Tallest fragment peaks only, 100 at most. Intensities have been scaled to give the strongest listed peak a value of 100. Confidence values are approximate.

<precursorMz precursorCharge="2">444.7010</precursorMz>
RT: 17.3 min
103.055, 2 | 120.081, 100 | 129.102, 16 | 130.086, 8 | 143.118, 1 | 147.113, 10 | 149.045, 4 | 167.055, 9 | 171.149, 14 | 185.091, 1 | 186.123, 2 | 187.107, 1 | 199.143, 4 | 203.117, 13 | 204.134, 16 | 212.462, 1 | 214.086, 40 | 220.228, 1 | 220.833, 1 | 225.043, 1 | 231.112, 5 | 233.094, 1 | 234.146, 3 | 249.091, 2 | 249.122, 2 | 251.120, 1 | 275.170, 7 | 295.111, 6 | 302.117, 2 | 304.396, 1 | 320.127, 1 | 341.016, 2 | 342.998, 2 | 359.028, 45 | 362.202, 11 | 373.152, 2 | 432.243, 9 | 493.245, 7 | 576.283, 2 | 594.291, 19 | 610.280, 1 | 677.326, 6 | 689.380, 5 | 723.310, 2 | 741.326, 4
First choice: FM[Oxidation]TMSAGK
ID confidence: 0.99
Mods: oxidation on M2 | Calculated mass: 887.3881 Da | Precursor error: -0.7 ppm | Explained intensity: 58% | Backbone bonds with an ion: 7 of 7 | Measured neutral mass: 887.387 Da
Ion assignments: 120.081 is F immonium; 594.291 is y6+; 204.134 is y2+; 129.102 is y1-H2O+; 362.202 is y4+; 147.113 is y1+; 130.086 is y1-NH3+; 275.170 is y3+; 493.245 is y5+; 677.326 is y7-CH4SO+; 295.111 is b2+; 231.112 is b2-CH4SO+; 741.326 is y7+; 186.123 is y2-H2O+; 723.310 is y7-H2O+; 302.117 is internal-TMS-H2O; 576.283 is y6-H2O+; 249.091 is internal-M[Oxidation]T; 233.094 is internal-TM; 187.107 is y2-NH3+; 320.127 is internal-TMS

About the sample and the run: Material from Prorocentrum donghaiense was analysed. Experimental condition: material: cells (field phytoplankton); setting: coastal sea, dinoflagellate bloom area; extract: tryptic peptides, high-pH reversed-phase fraction. The digesting enzyme was trypsin. Note that the data were acquired on Q Exactive HF with HCD fragmentation.